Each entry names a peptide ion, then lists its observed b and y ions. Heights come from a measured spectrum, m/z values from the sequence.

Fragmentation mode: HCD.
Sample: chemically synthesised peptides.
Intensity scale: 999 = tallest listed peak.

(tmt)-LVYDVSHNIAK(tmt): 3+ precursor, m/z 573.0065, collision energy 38
-----
343.2543 / 170 <b1>
376.2757 / 370 <y1>
406.2530 / 180 <y5^2>
442.3227 / 230 <b2>
447.3128 / 999 <y2>
449.7690 / 50 <y6^2>
499.3032 / 60 <y7^2>
522.2898 / 150 <b7^2>
560.3969 / 509 <y3>
579.3113 / 350 <b8^2>
605.3860 / 100 <b3>
635.8533 / 40 <b9^2>
638.3484 / 10 <y9^2>
674.4398 / 539 <y4>
687.8826 / 10 <y10^2>
720.4130 / 699 <b4>
811.4988 / 40 <y5>
819.4814 / 230 <b5>
898.5308 / 30 <y6>
906.5134 / 400 <b6>
-----

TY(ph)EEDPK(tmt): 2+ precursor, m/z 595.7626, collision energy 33
-----
345.0846 / 480 <b2>
376.2757 / 80 <y1>
473.3285 / 999 <y2>
474.1272 / 200 <b3>
588.3555 / 150 <y3>
603.1698 / 60 <b4>
717.3980 / 120 <y4>
718.1967 / 60 <b5>
846.4406 / 150 <y5>
-----

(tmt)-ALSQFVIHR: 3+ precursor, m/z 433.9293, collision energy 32
-----
156.5926 / 40 <y2^2>
175.1190 / 350 <y1>
213.1346 / 60 <y3^2>
262.6688 / 30 <y4^2>
301.2073 / 250 <b1>
312.1779 / 360 <y2>
336.2030 / 20 <y5^2>
414.2914 / 500 <b2>
425.2619 / 999 <y3>
501.3234 / 490 <b3>
524.3303 / 719 <y4>
629.3820 / 809 <b4>
671.3987 / 420 <y5>
776.4504 / 270 <b5>
799.4573 / 20 <y6>
875.5188 / 50 <b6>
-----